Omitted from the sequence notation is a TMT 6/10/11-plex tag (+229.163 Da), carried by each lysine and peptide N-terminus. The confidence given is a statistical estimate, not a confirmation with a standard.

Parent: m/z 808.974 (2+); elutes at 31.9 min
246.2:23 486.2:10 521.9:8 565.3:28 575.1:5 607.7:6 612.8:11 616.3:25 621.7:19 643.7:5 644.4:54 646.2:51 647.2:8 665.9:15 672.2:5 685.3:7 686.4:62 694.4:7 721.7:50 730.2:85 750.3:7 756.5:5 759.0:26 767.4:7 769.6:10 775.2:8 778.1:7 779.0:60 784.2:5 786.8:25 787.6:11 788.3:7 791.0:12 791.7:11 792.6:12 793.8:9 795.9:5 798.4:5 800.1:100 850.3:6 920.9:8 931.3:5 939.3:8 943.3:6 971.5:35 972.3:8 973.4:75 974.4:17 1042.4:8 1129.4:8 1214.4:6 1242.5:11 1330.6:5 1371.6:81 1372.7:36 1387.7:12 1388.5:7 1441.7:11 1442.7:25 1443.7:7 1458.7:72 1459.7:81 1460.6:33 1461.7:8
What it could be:
1) GKPTEASIEAR (confidence 0.99)
Formula: C64[13C]8H123N17[15N]2O22
Calculated monoisotopic mass: 1615.9299 Da
Share of listed intensity explained: 56%
Species: Homo sapiens
Matched peaks:
246.2 → y2
486.2 → b5^2
521.9 → b6^2
565.3 → b7^2
575.1 → y5
616.3 → a2
621.7 → b8^2
644.4 → b2
646.2 → y6
647.2 → y6+i
665.9 → y10^2
686.4 → b9^2
721.7 → b10^2
775.2 → y7
800.1 → precursor-18^2
971.5 → b5
972.3 → b5+i
973.4 → y9
974.4 → y9+i
1042.4 → b6
1129.4 → b7
1242.5 → b8
1330.6 → y10
1371.6 → b9
1372.7 → b9+i
1442.7 → b10
1443.7 → b10+i

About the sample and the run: The biological source of the sample is Homo sapiens. Experimental condition: strain: WM3918; material: melanoma cells; genotype: CRKL overexpression; extract: anti-V5 immunoprecipitation; multiplexed groups: V5-tagged CRKL bait (6 replicates) and untagged CRKL control (5 replicates). Enzyme: trypsin. Fragment spectra were generated by CID and measured on Orbitrap Fusion Lumos. Low-resolution MS/MS; allow 0.5 m/z on fragment masses.